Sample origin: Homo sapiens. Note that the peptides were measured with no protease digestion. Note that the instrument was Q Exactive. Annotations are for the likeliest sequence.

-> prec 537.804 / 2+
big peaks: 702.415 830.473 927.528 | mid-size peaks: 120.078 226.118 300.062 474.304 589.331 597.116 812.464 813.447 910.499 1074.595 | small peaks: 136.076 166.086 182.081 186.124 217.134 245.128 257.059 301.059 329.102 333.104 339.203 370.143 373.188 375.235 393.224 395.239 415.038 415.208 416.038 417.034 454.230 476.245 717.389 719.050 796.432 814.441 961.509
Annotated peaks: 927.528 y8; 830.473 y7; 702.415 y6; 589.331 y5; 910.499 y8-NH3; 1074.595 precursor; 226.118 internal PQ; 813.447 y7-NH3; 812.464 y7-H2O; 474.304 y4; 217.134 a2; 375.235 y3; 245.128 b2; 339.203 internal PQL; 373.188 b3; 454.230 internal PQLD
ID: FPQLDVSRL 0.99
Modifications: none; Elemental formula: C49H79N13O14; Theoretical neutral mass: 1073.5869 Da; Taxon: Homo sapiens; Order not fixed by the main ion series: S7-L9